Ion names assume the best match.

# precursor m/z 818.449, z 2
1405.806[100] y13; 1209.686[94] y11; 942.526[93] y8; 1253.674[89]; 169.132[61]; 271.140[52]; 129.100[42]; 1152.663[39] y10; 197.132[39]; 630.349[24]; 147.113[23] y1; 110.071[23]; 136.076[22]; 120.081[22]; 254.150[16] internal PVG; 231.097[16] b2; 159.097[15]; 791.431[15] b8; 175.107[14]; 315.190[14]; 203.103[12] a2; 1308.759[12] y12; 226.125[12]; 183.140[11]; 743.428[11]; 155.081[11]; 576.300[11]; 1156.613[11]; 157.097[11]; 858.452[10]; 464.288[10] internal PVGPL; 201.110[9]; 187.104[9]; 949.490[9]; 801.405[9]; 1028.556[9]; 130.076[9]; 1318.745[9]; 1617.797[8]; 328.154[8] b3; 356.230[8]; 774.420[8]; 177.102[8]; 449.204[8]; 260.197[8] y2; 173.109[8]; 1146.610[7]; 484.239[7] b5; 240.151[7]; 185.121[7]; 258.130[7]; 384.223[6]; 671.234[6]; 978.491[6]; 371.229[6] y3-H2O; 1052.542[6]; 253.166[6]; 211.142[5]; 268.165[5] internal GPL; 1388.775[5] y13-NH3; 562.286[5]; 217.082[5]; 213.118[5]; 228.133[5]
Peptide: TEPVGPLPNTLQELK [0.99]
Modified residues: none
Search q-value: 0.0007
Precursor neutral mass: 1634.883 Da
Termini: one end was not made by the enzyme
Residues the ladder does not order: T1-E2, P6-L7, N9-E13

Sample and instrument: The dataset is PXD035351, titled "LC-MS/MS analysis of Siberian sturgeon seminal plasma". The sample under study is from Acipenser baerii. The sample: material: seminal plasma; treatment: LH-RH injection. Digestion of the proteins employed trypsin. Source instrument: Orbitrap Exploris 480.